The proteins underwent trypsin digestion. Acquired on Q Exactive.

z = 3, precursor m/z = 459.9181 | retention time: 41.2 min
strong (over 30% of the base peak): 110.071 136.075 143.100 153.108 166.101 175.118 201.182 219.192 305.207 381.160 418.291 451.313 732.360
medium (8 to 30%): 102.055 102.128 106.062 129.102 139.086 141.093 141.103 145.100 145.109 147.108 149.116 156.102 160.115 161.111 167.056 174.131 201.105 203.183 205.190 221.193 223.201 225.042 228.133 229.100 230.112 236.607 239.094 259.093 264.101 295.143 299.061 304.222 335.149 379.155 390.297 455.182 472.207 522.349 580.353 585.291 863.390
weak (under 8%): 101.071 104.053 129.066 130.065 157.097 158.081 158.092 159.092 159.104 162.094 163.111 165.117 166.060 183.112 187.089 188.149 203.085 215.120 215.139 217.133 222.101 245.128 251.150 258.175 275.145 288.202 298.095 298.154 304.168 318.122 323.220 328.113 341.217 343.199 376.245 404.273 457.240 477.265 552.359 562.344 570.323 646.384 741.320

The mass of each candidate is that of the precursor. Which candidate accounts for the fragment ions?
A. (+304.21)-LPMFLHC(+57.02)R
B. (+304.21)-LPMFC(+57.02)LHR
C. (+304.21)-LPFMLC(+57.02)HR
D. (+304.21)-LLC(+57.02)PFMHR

(+304.21)-LPMFLHC(+57.02)R, candidate A.

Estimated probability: 99%
Fragment assignments: [(104.053, "immonium M"), (110.071, "immonium H"), (158.092, "y1-NH3"), (175.118, "y1"), (236.607, "y3^2+"), (318.122, "y2-NH3"), (335.149, "y2"), (390.297, "a1"), (418.291, "b1"), (455.182, "y3-NH3"), (472.207, "y3"), (585.291, "y4"), (646.384, "b3"), (732.360, "y5"), (863.390, "y6")]